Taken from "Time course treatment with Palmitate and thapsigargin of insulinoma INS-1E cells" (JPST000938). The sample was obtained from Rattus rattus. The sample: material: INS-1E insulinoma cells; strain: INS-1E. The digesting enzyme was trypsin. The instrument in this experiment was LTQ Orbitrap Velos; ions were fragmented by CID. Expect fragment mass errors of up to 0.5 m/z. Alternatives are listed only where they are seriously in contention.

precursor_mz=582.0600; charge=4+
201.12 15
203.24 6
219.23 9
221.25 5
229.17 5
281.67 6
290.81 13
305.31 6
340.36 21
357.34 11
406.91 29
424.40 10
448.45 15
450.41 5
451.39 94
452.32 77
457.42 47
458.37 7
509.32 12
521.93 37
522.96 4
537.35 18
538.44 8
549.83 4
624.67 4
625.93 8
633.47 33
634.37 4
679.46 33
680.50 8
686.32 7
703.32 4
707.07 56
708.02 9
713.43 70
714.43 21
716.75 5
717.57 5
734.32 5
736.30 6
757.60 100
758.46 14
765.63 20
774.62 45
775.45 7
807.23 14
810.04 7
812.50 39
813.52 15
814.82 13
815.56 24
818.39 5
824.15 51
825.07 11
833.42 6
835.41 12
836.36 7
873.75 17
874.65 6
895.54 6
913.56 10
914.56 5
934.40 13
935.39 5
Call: (+304.21)-GFGFVTFENEDVVEK(+304.21)
Confidence: very high, 99%
Alternatives: nothing close
Calculated mass: 2324.2150 Da | Backbone bonds with an ion: 9 of 14 | Source protein: Musashi RNA-binding protein 2 (Msi2, A0A8I6GG20) | Location: 152-166 | Measured neutral mass: 2324.211 Da | Order not fixed by the main ion series: G1-F2, G3-F4, E8-D11
Ions assigned: y2++ 290.81 | y3++ 340.36 | b4++ 357.34 | b5++ 406.91 | y1 451.39 | b6++ 457.42 | b2 509.32 | b7-H2O++ 521.93 | y8++ 633.47 | y3 679.46 | y3 isotope 680.50 | y9++ 707.07 | b4 713.43 | b4 isotope 714.43 | y10++ 757.60 | b11-H2O++ 765.63 | b11++ 774.62 | y11++ 807.23 | b5 812.50 | b5 isotope 813.52 | b12++ 824.15 | b13++ 873.75 | b6-H2O 895.54 | b6 913.56 | b6 isotope 914.56